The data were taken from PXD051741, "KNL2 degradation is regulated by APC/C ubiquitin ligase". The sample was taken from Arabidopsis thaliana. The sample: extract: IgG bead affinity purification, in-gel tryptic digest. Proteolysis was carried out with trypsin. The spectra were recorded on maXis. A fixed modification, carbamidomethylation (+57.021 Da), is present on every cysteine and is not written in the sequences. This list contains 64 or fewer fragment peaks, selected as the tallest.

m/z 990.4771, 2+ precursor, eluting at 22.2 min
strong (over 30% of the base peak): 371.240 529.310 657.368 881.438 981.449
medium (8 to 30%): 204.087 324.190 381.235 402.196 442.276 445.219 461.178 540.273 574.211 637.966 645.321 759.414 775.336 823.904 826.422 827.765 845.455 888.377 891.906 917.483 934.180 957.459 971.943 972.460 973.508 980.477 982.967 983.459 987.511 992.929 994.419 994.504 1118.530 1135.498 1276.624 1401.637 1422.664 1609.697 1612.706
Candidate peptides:
  AASSQLM[Oxidation]SNTQSTQSAPVR, probability 90%
Modified residues: oxidation on M7; Monoisotopic mass: 1978.9378 Da; Share of listed intensity explained: 40%; Measured neutral mass: 1978.940 Da; Order not fixed by the main ion series: A1-L6, M7-T10, S12-T13, P17-R19
Marked peaks: y3 (371.240), y5 (529.310), y6 (657.368), y13 (1422.664), y9 (973.508), b11 (1135.498), b6-H2O (540.273), y4 (442.276), y8 (845.455), y15-NH3++ (823.904), b16 (1609.697), b8-NH3 (775.336), b9-H2O (888.377)